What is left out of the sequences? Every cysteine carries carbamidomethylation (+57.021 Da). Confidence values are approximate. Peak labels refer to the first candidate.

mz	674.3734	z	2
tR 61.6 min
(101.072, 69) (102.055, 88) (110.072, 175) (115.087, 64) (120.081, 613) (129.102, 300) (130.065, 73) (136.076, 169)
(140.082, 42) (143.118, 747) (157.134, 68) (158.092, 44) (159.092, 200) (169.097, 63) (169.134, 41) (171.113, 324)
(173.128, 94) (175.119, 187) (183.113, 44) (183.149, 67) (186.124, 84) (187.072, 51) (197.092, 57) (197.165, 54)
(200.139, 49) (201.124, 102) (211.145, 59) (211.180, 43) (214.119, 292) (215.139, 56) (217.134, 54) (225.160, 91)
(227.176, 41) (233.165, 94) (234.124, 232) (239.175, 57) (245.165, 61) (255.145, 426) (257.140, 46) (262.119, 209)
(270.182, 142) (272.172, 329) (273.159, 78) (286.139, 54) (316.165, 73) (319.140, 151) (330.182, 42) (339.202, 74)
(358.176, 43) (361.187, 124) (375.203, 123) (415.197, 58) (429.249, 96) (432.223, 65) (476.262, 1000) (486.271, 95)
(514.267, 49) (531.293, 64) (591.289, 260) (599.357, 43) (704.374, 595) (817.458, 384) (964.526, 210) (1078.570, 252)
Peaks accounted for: 175.119 [y1 +R], 272.172 [y2 +P], 476.262 [y4 +GF], 591.289 [y5 +D], 704.374 [y6 +I], 817.458 [y7 +I], 964.526 [y8 +F], 1078.570 [y9 +N], 171.113 [b2 +GL], 270.182 [b3 +V], 531.293 [b5 +NF], 158.092 [y1-NH3], 255.145 [y2-NH3], 514.267 [b5-NH3], 143.118 [a2], 186.124 [int. VN-CO], 214.119 [int. VN], 227.176 [int. II], 234.124 [int. NF-CO], 262.119 [int. NF], 286.139 [int. IDG], 361.187 [int. VNF], 375.203 [int. NFI], 120.081 [immonium F]
Sequence: GLVNFIIDGFPR - 99%
Modified residues: none
Molecular formula: C64H98N16O16
Error: -1.8 ppm
Backbone bonds with an ion: 9 of 11
Stretches of unproven order: G1-L2, G9-F10

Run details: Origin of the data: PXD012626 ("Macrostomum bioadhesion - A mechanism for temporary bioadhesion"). Species: Macrostomum lignano. Conditions of this sample: strain: DV1. The protease used was trypsin. Instrument and fragmentation method: Q Exactive, HCD.